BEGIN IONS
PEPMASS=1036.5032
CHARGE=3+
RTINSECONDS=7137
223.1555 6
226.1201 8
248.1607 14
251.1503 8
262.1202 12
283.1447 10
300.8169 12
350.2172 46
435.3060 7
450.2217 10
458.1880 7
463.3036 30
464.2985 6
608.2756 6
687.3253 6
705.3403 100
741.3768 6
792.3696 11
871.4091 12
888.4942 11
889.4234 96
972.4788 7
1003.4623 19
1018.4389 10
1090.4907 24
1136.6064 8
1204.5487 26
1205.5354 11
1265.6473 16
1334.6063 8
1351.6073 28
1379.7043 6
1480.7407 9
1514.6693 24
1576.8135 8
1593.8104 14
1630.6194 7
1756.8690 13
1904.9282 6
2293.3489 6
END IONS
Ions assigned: 248.1607: y(2) +TK; 450.2217: y(4) +SD; 705.3403: y(7) +PGT; 792.3696: y(8) +S; 889.4234: y(9) +P; 1003.4623: y(10) +N; 1090.4907: y(11) +S; 1204.5487: y(12) +N; 1351.6073: y(13) +F; 1514.6693: y(14) +Y; 350.2172: b(3) +VLH; 463.3036: b(4) +I; 888.4942: b(8); 1136.6064: b(10) +TF; 1265.6473: b(11) +E; 1379.7043: b(12) +N; 1480.7407: b(13) +T; 1593.8104: b(14) +L; 1756.8690: b(15) +Y; 687.3253: y(7)-H2O; 871.4091: y(9)-H2O; 1334.6063: y(13)-NH3; 1576.8135: b(14)-NH3; 435.3060: a(4); 223.1555: int(LH-CO); 226.1201: int(PQ); 251.1503: int(LH); 262.1202: int(FN); 458.1880: int(PGTSD)
Top candidate: VLHIPQEATFENTLYFNSNPSPGTSDTK
Est. probability: 99%
Modified residues: none
Elemental formula: C138H207N35O47
Share of listed intensity explained: 87%
Cleavages seen: 17 of 27
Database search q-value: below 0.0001
Taxon: Rattus norvegicus
Measured neutral mass: 3106.488 Da

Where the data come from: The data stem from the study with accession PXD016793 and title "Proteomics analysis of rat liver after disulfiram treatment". This sample is of Rattus norvegicus origin. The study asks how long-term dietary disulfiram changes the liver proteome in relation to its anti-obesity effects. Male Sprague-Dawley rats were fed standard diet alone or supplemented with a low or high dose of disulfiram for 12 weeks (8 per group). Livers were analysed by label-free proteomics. Protease used: trypsin. The mass spectrometer used was Q Exactive, with HCD as the fragmentation method.